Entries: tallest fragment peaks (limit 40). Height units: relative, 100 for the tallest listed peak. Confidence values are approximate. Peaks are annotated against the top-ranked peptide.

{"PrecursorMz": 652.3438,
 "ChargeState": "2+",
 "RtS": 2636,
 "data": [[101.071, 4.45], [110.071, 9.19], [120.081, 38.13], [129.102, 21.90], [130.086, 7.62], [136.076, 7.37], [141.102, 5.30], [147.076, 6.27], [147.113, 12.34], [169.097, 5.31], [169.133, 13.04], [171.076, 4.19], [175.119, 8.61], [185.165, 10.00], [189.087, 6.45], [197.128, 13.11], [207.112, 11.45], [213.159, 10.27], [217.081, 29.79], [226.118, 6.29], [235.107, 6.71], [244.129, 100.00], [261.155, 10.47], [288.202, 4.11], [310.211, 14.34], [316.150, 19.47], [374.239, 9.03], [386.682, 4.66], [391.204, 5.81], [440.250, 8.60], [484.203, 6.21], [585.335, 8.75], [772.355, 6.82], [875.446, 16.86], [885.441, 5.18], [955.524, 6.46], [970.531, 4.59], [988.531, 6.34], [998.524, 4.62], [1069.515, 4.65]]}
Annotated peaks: 147.113: y1, 261.155: y2, 374.239: y3, 875.446: y8, 988.531: y9, 217.081: b2, 316.150: b3, 129.102: y1-H2O, 130.086: y1-NH3, 244.129: y2-NH3, 189.087: a2, 185.165: int VI-CO, 213.159: int VI
Putative peptide: TDVIGDETVINK [0.99]
Modifications: none
Formula: C55H94N14O22
Precursor mass error: +4.9 ppm
Matched intensity: 54%
From protein: COP9 signalosome complex subunit 6 (CSN6, Q9VCY3)
Order not shown by the fragments: T1-D2, G5-V9

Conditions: The sample is from Drosophila melanogaster. Proteins were proteolysed with trypsin. The spectra come from Q Exactive, and fragmentation was by HCD.